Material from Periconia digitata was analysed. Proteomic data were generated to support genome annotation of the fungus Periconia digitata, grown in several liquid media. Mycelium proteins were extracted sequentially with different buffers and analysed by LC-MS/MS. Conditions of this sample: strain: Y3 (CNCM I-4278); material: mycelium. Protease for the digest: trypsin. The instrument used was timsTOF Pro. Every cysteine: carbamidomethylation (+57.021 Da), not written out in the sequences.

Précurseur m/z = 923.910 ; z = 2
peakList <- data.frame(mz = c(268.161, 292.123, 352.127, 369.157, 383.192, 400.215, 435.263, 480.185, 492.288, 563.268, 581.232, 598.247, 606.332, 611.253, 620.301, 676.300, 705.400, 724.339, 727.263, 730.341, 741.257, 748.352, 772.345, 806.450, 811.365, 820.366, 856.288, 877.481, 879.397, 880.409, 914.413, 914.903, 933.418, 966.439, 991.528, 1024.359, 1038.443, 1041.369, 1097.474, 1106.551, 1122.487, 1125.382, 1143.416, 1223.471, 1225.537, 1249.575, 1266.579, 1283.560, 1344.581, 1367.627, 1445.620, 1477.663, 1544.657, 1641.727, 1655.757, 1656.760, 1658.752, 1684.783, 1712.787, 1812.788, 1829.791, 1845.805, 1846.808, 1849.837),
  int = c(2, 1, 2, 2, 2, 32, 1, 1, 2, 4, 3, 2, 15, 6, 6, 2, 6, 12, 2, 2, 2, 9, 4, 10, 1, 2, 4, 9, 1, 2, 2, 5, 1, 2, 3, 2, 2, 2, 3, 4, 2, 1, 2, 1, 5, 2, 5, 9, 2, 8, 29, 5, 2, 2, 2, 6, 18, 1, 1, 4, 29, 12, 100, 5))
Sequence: GMYQTCDNATVNGIFR
Certainty: 0.99
PTMs: only the fixed ones | Formula: C77H119N23O26S2 | Monoisotopic mass: 1845.8138 Da | Share of listed intensity explained: 52% | Bond coverage: 12 of 15 | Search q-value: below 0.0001 | Source protein: Enoyl reductase (ER) domain-containing protein (PDIGIT_LOCUS5324, A0A9W4XTI4) | Residues whose order the peaks leave open: G1-M2, I14-R16
Marked peaks:
m/z 435.263: y(3)
m/z 492.288: y(4)
m/z 606.332: y(5)
m/z 705.400: y(6)
m/z 806.450: y(7)
m/z 877.481: y(8)
m/z 991.528: y(9)
m/z 1106.551: y(10)
m/z 1266.579: y(11)
m/z 1367.627: y(12)
m/z 748.352: y(13)++
m/z 1658.752: y(14)
m/z 352.127: b(3)
m/z 480.185: b(4)
m/z 581.232: b(5)
m/z 741.257: b(6)
m/z 856.288: b(7)
m/z 1041.369: b(9)
m/z 1249.575: y(11)-NH3
m/z 1477.663: y(13)-H2O
m/z 1641.727: y(14)-NH3
m/z 1024.359: b(9)-NH3
m/z 1125.382: b(10)-NH3
m/z 1223.471: b(11)-H2O
m/z 914.903: precursor-H2O++
m/z 1846.808: precursor